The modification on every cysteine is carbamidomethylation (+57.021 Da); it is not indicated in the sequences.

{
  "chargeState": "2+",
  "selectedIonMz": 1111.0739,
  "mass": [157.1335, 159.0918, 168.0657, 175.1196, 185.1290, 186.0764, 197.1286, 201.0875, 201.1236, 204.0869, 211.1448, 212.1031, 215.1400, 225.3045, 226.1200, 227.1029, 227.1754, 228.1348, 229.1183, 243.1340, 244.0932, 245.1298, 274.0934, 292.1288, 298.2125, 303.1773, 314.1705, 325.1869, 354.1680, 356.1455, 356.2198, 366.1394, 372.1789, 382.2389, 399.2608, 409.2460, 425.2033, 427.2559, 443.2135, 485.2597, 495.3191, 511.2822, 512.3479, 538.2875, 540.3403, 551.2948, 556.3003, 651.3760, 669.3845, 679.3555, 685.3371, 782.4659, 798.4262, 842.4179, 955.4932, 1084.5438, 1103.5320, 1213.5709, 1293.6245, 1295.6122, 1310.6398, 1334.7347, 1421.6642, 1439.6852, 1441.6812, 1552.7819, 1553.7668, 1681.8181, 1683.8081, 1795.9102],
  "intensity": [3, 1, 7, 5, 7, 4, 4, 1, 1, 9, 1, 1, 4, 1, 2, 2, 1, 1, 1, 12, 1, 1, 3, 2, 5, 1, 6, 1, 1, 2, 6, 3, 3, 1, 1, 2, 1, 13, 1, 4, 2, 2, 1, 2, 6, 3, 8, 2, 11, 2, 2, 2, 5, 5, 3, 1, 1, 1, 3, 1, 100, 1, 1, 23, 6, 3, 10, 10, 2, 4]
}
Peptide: ALLELQ[Deamidated]LEPEELYQTFQR (prob. 0.50) / ALLELQ[Deamidated]LEPEEIYQTFQR (prob. 0.50)
These differ only by I and L, which have the same mass.
Matched peaks for the leading candidate:
mz,ion
157.1335,a2
175.1196,y1
185.1290,b2
215.1400,internal LE-CO
227.1029,internal EP
227.1754,internal LL
243.1340,internal LE
292.1288,internal YQ
298.2125,b3
303.1773,y2
354.1680,internal ELQ[Deamidated]-H2O
356.1455,internal EPE
356.2198,internal LLE
372.1789,internal ELQ[Deamidated]
399.2608,a4
409.2460,b4-H2O
427.2559,b4
485.2597,internal LELQ[Deamidated]
512.3479,a5
540.3403,b5
551.2948,y4
651.3760,b6-H2O
669.3845,b6
679.3555,y5
782.4659,b7
842.4179,y6
955.4932,y7
1084.5438,y8
1293.6245,y10-NH3
1310.6398,y10
1421.6642,y11-H2O
1439.6852,y11
1552.7819,y12
1681.8181,y13

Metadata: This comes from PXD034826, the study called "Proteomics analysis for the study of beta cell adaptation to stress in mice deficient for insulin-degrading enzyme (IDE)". organism=Mus musculus. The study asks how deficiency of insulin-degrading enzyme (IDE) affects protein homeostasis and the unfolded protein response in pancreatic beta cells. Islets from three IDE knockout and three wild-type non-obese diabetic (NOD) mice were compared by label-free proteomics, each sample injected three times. Sample details: strain: NOD; material: pancreatic islets. Proteins were subjected to digestion with trypsin. Measurements were performed with timsTOF as the instrument. Peaks come from MaxQuant's processed lists, in which most multiply charged fragments are given as 1+.